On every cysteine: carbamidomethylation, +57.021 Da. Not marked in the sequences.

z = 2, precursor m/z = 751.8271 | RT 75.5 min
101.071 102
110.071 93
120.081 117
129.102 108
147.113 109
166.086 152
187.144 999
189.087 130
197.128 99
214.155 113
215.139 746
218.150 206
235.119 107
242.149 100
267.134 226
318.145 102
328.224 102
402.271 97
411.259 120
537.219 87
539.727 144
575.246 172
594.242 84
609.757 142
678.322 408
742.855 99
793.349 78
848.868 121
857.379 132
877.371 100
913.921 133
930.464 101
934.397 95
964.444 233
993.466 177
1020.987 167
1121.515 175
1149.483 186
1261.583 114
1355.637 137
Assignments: {"y1 +F": 166.086, "y2 +T": 267.134, "b4": 537.219, "b5 +G": 594.242, "b7 +PW": 877.371, "b8 +G": 934.397, "b10²⁺ +SG": 539.727, "b11 +A": 1149.483, "b11²⁺": 575.246, "b12-H2O²⁺": 609.757, "imm H": 110.071, "imm F": 120.081}
Potential peptides: {"DFHHGPWGSGASTF": "99%"}
Modifications: none; Formula: C69H87N19O20; Precursor mass error: +1.4 ppm; Bonds covered: 8 of 13; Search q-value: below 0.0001; Measured neutral mass: 1501.640 Da; Stretches of unproven order: D1-H4, P6-W7, S9-G10
Probable co-eluting peptide: TLLTLQDDPHQSCASADAIAK, 3+, precursor 752.37. Ions: y1 147.113, b2 215.139, y2 218.150, b3 328.224, y4 402.271, y10 993.466, y13 1355.637

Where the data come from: Proteins were proteolysed with trypsin. Instrument used: Orbitrap Exploris 480. Fragmentation used: HCD.